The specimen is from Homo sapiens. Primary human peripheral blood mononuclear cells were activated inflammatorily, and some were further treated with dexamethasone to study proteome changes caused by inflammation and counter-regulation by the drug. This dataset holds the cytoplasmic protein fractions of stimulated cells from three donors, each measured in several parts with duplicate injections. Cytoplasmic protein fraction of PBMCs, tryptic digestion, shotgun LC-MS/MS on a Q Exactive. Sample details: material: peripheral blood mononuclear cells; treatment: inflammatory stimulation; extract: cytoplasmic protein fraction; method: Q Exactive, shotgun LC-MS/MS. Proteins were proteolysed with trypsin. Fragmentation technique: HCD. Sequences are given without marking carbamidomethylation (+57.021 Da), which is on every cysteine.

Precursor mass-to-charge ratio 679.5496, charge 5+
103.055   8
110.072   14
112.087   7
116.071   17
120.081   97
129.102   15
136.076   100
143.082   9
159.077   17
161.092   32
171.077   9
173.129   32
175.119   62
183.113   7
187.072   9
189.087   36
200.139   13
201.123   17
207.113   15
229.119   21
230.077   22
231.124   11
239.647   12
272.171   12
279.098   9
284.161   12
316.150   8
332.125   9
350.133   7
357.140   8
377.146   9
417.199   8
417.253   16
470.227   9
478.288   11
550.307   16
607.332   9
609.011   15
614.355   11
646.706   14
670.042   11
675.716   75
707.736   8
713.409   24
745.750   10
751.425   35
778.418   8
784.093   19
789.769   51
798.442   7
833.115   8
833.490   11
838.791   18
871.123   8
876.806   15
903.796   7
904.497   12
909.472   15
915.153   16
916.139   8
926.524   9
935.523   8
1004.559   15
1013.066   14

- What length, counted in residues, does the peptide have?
  The peptide has 28 residues.

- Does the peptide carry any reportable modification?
  No reportable modification.

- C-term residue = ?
  Arginine, written R.

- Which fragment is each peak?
  y1 (175.119) | y3 (478.288) | y3 2+ (239.647) | y4 (607.332) | y6 2+ (417.253) | y8 2+ (550.307) | y9 2+ (614.355) | y14 3+ (609.011) | y15 3+ (646.706) | y16 2+ (1013.066) | y16 3+ (675.716) | y17 3+ (713.409) | y18 3+ (751.425) | y19 3+ (789.769) | y20 3+ (838.791) | y21 3+ (876.806) | y22 3+ (915.153) | b2 (189.087) | b4 (417.199) | y14-NH3 2+ (904.497) | y16-NH3 2+ (1004.559) | b2-H2O (171.077) | b3-H2O (284.161) | b5-H2O (470.227) | a2 (161.092) | int DA-CO (159.077) | int SI-CO (173.129) | int SI-H2O (183.113) | int DA (187.072) | int SI (201.123) | int ID (229.119) | int DN (230.077) | int YD (279.098) | int SID (316.150) | int DAY (350.133) | int DNF (377.146) | imm. H (110.072) | imm. R-NH3 (112.087) | imm. F (120.081) | imm. Y (136.076)

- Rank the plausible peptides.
  TSIDAYDNFDNISLAQRLEKHELIEFRR
Reliability: 99%